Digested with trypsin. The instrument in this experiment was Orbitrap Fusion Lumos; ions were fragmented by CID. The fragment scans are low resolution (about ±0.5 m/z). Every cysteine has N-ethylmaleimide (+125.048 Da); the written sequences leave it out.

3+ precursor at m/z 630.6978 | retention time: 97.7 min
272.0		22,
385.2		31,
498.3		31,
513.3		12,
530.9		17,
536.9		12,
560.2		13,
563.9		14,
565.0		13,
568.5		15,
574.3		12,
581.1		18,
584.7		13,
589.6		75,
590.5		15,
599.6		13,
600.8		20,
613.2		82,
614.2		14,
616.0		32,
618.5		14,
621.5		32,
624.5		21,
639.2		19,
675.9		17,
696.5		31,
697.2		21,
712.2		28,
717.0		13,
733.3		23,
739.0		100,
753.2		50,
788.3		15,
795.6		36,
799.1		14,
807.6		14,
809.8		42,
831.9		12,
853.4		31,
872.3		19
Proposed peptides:
- AIDQIRPLAAEVDLIPR | 99%
Mods: none
Calculated monoisotopic mass: 1889.0734 Da
Matched intensity: 50%
Measured neutral mass: 1889.072 Da
Order not shown by the fragments: A1-I2, Q4-R6, P7-E11, P16-R17
Annotated peaks:
272.0 → y2+
385.2 → y3+
498.3 → y4+
589.6 → b11++
613.2 → y5+
614.2 → y5+ iso1
639.2 → b12++
696.5 → b13++
697.2 → b6+
712.2 → y6+
753.2 → b14++
795.6 → y14++
809.8 → b15++
853.4 → y15++